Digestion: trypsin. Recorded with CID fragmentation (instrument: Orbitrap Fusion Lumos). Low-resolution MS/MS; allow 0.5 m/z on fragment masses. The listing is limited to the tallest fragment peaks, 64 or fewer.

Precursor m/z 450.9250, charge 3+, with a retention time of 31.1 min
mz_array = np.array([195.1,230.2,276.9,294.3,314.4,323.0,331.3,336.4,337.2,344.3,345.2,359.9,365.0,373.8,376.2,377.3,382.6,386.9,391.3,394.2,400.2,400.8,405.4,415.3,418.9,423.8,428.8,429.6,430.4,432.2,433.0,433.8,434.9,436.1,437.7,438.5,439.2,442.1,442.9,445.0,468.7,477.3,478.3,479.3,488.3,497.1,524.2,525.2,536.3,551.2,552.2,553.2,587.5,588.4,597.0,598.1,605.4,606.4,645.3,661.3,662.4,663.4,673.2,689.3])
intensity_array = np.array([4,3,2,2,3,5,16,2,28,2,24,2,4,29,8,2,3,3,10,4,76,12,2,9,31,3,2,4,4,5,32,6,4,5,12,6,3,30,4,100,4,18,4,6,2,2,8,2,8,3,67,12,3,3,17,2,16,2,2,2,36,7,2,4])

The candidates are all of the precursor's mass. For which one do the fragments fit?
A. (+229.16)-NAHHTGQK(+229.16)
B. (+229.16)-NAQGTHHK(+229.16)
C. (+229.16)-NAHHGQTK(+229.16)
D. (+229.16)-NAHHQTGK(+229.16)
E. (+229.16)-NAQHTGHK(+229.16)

C, which is (+229.16)-NAHHGQTK(+229.16).

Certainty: 99%
Matched peaks: [(344.3, "b1+"), (345.2, "b4++"), (373.8, "b5++"), (376.2, "y1+"), (377.3, "y1+ isotope"), (391.3, "y5-H2O++"), (400.2, "y5++"), (415.3, "b2+"), (437.7, "b6++"), (445.0, "precursor-H2O+++"), (468.7, "y6++"), (477.3, "y2+"), (478.3, "y2+ isotope"), (552.2, "b3+"), (553.2, "b3+ isotope"), (605.4, "y3+"), (606.4, "y3+ isotope"), (662.4, "y4+"), (663.4, "y4+ isotope"), (689.3, "b4+")]